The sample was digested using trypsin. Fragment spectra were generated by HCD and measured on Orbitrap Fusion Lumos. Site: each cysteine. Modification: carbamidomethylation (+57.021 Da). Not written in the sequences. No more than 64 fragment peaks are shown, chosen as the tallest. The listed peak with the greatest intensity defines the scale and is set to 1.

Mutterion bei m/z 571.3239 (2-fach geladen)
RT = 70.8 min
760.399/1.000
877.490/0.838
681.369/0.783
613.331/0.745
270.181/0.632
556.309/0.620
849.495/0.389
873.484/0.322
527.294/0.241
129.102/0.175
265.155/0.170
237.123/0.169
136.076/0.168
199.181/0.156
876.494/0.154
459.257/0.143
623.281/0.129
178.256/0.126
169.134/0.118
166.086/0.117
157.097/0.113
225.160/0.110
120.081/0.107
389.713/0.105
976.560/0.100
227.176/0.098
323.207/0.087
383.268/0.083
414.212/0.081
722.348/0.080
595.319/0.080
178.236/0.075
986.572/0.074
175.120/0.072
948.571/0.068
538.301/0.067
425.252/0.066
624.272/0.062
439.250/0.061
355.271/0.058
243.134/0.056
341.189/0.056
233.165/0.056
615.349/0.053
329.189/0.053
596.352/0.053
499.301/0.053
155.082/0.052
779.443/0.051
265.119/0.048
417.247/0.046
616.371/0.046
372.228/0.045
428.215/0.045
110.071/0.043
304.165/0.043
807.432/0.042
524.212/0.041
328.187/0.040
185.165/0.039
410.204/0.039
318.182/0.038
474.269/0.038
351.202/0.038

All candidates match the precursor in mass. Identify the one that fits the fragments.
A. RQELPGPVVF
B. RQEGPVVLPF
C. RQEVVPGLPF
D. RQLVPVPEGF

Candidate A. Compare the matched b and y ions: 11 for A, 3 for B, 3 for C and 2 for D.

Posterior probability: 98%
Peak assignments:
mz,ion
120.08,Imm-F
166.09,y1
265.16,y2
304.17,b5-17^2+
341.19,b6^2+
351.20,internal PGPV
389.71,b7^2+
414.21,b3
439.25,b8^2+
499.30,a4
527.29,b4
615.35,y6
681.37,b6
849.50,a8
877.49,b8
948.57,a9
976.56,b9